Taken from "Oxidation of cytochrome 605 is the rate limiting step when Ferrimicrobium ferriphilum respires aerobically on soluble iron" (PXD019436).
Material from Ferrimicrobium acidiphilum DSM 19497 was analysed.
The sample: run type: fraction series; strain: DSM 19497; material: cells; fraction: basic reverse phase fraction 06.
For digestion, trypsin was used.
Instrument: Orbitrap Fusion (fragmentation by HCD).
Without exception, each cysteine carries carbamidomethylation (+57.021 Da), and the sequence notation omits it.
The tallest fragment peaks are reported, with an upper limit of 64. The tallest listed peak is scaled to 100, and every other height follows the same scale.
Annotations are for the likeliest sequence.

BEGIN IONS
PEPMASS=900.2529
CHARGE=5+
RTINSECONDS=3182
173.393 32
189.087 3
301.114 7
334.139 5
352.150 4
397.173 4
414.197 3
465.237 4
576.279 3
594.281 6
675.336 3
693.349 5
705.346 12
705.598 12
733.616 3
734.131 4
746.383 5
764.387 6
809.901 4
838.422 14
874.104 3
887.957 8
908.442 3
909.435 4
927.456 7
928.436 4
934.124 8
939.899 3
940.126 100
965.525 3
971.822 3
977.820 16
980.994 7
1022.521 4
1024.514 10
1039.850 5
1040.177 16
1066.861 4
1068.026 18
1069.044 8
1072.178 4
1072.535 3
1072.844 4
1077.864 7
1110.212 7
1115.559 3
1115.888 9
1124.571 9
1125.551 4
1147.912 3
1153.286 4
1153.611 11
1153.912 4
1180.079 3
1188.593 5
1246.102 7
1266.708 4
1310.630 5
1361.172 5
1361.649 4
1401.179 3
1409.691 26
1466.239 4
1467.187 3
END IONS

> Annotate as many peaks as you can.
y24^3 = 940.13, y24^2 = 1409.69, y18^2 = 1068.03, y25^3 = 977.82, y27^3 13C = 1040.18, y14^2 = 838.42, b10 = 1153.61, y17^2 = 1024.51, y19^2 = 1124.57, y29^3 13C = 1115.89, y15^2 = 887.96, y16^2 = 980.99, b8 = 927.46, internal NGE = 301.11, y28^3 = 1077.86, y21^2 = 1246.10, b7 = 764.39, b5 = 594.28, b6 = 693.35, b3-18 = 334.14, y20^2 = 1188.59, b7-18 = 746.38, y23^2 = 1361.17, y22^2 = 1310.63, y27^3 = 1039.85, b3 = 352.15, b9-18 = 1022.52, b11 = 1266.71, y13^2 = 809.90, b8-18 = 909.44, y25^2 = 1466.24, b4 = 465.24, y29^3 = 1115.56, y24-17^2 = 1401.18, y20-17^2 = 1180.08, b2 = 189.09, y22^3 = 874.10, b6-18 = 675.34

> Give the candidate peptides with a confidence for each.
STYLEVAYLLLNGELPTEDQLSSWVGEVTHHTFIHENVR
Est. probability: 0.99
Could also be: -

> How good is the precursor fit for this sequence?
Since the calculated m/z is 900.2530, the error works out to -0.2 ppm.

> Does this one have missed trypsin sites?
No, none.

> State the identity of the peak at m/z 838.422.
The peak at m/z 838.422 is assigned to y14^2, which represents the last 14 residues (GEVTHHTFIHENVR), charge 2+.

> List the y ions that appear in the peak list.
y13, y14, y15, y16, y17, y18, y19, y20, y21, y22, y23, y24, y25, y27, y28 and y29.